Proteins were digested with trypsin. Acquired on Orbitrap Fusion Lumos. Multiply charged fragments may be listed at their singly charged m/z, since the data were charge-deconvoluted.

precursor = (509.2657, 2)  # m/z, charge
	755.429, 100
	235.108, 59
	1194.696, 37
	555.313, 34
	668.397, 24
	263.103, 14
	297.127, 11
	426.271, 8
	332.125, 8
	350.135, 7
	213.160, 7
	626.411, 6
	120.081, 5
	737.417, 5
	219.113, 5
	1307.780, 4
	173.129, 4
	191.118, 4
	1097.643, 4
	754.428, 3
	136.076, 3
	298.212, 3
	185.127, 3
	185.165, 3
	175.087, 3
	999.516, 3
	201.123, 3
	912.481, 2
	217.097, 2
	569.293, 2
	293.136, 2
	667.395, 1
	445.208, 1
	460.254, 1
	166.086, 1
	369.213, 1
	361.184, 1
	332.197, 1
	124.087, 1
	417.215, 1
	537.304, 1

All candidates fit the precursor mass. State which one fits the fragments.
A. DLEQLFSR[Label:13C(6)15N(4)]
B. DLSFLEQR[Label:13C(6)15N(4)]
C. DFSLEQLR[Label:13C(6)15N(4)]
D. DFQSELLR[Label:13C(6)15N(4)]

The answer is DFSLEQLR[Label:13C(6)15N(4)], option C.

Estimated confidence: 99%
Explained peaks: 185.127 -> y1; 298.212 -> y2; 426.271 -> y3; 555.313 -> y4; 668.397 -> y5; 755.429 -> y6; 263.103 -> b2; 350.135 -> b3; 537.304 -> y4-H2O; 737.417 -> y6-H2O; 369.213 -> y6-H2O 2+; 332.125 -> b3-H2O; 445.208 -> b4-H2O; 235.108 -> a2; 173.129 -> internal SL-CO; 201.123 -> internal SL; 120.081 -> imm. F